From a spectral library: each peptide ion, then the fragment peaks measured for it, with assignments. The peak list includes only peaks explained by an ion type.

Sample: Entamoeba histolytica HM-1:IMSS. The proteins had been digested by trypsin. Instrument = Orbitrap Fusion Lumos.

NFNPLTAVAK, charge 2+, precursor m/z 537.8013
120.08/100 = imm. F
129.10/73 = y(1)-H2O
130.09/19 = y(1)-NH3
147.11/32 = y(1)
200.14/7 = y(2)-H2O
218.15/9 = y(2)
234.12/78 = a(2)
245.09/26 = b(2)-NH3
262.12/44 = b(2)
312.19/8 = internal-PLT
317.22/9 = y(3)
350.22/10 = y(7) 2+
359.14/6 = b(3)-NH3
376.16/11 = b(3)
383.23/17 = internal-PLTA
388.26/10 = y(4)
482.30/14 = internal-PLTAV
489.30/15 = y(5)
699.44/67 = y(7)
813.48/33 = y(8)
Confidence: very high, 99%

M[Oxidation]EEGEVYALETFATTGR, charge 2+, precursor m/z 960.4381
175.12/6 = y(1)
187.07/6 = internal-EG
213.09/8 = b(2)-CH4SO
232.14/6 = y(2)
249.09/17 = a(2)
259.08/14 = b(2)-H2O
277.09/37 = b(2)
286.14/3 = internal-GEV
298.10/4 = internal-EEG-H2O
316.11/7 = internal-EEG
333.19/8 = y(3)
342.13/12 = b(3)-CH4SO
388.12/3 = b(3)-H2O
399.15/5 = b(4)-CH4SO
406.13/34 = b(3)
434.24/12 = y(4)
445.14/3 = b(4)-H2O
463.15/11 = b(4)
505.27/13 = y(5)
528.19/5 = b(5)-CH4SO
564.20/7 = a(5)
574.18/4 = b(5)-H2O
592.19/21 = b(5)
627.26/8 = b(6)-CH4SO
652.34/13 = y(6)
663.27/5 = a(6)
673.25/4 = b(6)-H2O
691.26/9 = b(6)
753.39/25 = y(7)
864.42/3 = y(8)-H2O
882.43/33 = y(8)
995.52/39 = y(9)
1066.55/56 = y(10)
1211.60/3 = y(11)-H2O
1229.62/100 = y(11)
1328.68/38 = y(12)
1457.73/9 = y(13)
1496.73/3 = y(14)-H2O
1514.75/33 = y(14)
1626.78/3 = y(15)-NH3
1643.79/14 = y(15)
1644.79/15 = y(15) iso1
Confidence: very high, 99%

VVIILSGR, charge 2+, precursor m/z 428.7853
112.09/1 = imm. R-NH3
158.09/4 = y(1)-NH3
171.15/76 = a(2)
173.13/3 = internal-LS-CO
175.12/7 = y(1)
185.16/5 = internal-VI-CO
199.14/47 = b(2)
199.18/22 = internal-II-CO
201.12/4 = internal-LS
213.16/4 = internal-VI
215.11/2 = y(2)-NH3
227.18/11 = internal-II
232.14/2 = y(2)
302.15/6 = y(3)-NH3
312.23/10 = b(3)
319.17/14 = y(3)
326.24/2 = internal-VII
340.26/2 = internal-IIL
415.23/4 = y(4)-NH3
432.26/52 = y(4)
545.34/60 = y(5)
640.42/2 = y(6)-H2O
641.40/2 = y(6)-NH3
658.42/100 = y(6)
757.49/9 = y(7)
Confidence: very high, 99%

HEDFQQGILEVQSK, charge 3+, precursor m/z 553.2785
173.09/47 = y(3)-NH3 2+
234.15/30 = y(2)
267.11/20 = b(2)
329.14/23 = b(5) 2+
345.18/18 = y(3)-NH3
362.20/22 = y(3)
382.14/24 = b(3)
421.67/17 = b(7) 2+
461.27/43 = y(4)
529.20/52 = b(4)
590.31/53 = y(5)
657.26/54 = b(5)
703.40/100 = y(6)
825.32/19 = b(7)-NH3
842.34/58 = b(7)
873.50/25 = y(8)
Confidence: very high, 99%

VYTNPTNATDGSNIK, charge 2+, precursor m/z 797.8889
171.11/6 = internal-PT-CO
188.10/5 = internal-TN-CO
198.09/5 = internal-TN-H2O
199.11/5 = internal-PT
216.10/17 = internal-TN
235.14/61 = a(2)
247.11/4 = internal-YT-H2O
263.14/43 = b(2)
265.12/8 = internal-YT
295.14/4 = internal-TNP-H2O
313.15/6 = internal-TNP
346.18/10 = b(3)-H2O
361.15/5 = internal-YTN-H2O
364.19/13 = b(3)
374.24/4 = y(3)
379.16/6 = internal-YTN
384.19/4 = internal-PTNA
461.27/3 = y(4)
478.23/3 = b(4)
518.29/26 = y(5)
550.27/6 = y(11)-H2O 2+
550.77/7 = y(11)-NH3 2+
559.28/33 = y(11) 2+
633.32/12 = y(6)
734.36/26 = y(7)
773.34/3 = b(7)-NH3
788.88/3 = parent-H2O 2+
805.40/23 = y(8)
902.42/3 = y(9)-NH3
919.45/23 = y(9)
1002.48/3 = y(10)-H2O
1020.49/18 = y(10)
1099.54/11 = y(11)-H2O
1100.53/10 = y(11)-NH3
1117.55/100 = y(11)
1214.57/3 = y(12)-NH3
1231.59/16 = y(12)
1314.62/3 = y(13)-H2O
1332.64/20 = y(13)
Confidence: very high, 99%

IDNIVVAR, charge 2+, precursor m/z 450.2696
175.12/70 = y(1)
201.12/36 = a(2)
229.12/45 = b(2)
315.17/13 = a(3)
343.16/40 = b(3)
345.22/29 = y(3)
444.29/100 = y(4)
557.38/25 = y(5)
671.42/83 = y(6)
769.42/19 = y(7)-NH3
786.45/99 = y(7)
Confidence: very high, 99%